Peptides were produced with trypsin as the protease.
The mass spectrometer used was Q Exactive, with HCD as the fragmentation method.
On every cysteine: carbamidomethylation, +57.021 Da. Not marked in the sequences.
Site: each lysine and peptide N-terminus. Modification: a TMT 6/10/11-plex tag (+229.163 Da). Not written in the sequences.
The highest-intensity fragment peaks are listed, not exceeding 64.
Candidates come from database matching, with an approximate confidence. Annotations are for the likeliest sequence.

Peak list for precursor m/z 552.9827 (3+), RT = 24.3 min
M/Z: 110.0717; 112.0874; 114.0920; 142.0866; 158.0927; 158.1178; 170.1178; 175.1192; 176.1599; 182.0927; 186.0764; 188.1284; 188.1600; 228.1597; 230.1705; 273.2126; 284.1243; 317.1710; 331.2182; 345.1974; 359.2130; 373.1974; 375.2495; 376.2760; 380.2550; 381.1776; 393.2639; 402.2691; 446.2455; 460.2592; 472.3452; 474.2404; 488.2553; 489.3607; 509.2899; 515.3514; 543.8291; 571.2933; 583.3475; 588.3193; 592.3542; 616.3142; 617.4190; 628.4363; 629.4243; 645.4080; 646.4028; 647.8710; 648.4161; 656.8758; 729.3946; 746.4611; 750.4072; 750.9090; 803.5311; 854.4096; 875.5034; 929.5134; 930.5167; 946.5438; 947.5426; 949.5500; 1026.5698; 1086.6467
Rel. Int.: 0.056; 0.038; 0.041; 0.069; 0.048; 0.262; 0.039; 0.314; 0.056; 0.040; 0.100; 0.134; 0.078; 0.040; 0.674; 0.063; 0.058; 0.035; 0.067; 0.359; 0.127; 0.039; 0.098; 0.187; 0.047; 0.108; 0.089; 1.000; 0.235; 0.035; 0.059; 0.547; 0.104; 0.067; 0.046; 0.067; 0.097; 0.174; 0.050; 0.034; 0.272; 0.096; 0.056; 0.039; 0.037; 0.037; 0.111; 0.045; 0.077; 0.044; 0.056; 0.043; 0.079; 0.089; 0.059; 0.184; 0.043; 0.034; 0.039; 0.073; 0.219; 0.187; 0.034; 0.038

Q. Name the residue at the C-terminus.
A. It is arginine (R).

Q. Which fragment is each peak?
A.
imm R-NH3	112.0874
y1-NH3	158.0927
y1	175.1192
whole tag	230.1705
int. PAD	284.1243
b1	345.1974
int. PPAD	381.1776
y5-H2O++	393.2639
y5++	402.2691
a2	446.2455
b2	474.2404
y2-NH3	515.3514
y8++	543.8291
b3	571.2933
y9-H2O++	583.3475
y9++	592.3542
y3-NH3	628.4363
y10-H2O++	647.8710
y10++	656.8758
y5	803.5311
b6	854.4096
y8	1086.6467

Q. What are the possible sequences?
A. DEPPADGTLKR [firm, 99%]

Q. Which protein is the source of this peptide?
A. Serine/threonine-protein phosphatase 5 (Ppp5c, Q60676), residues 17 to 27.

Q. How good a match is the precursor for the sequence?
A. The m/z should be 552.9822 in theory, so the error is +0.9 ppm.

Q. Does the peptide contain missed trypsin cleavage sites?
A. The number of missed sites is 1: after K10.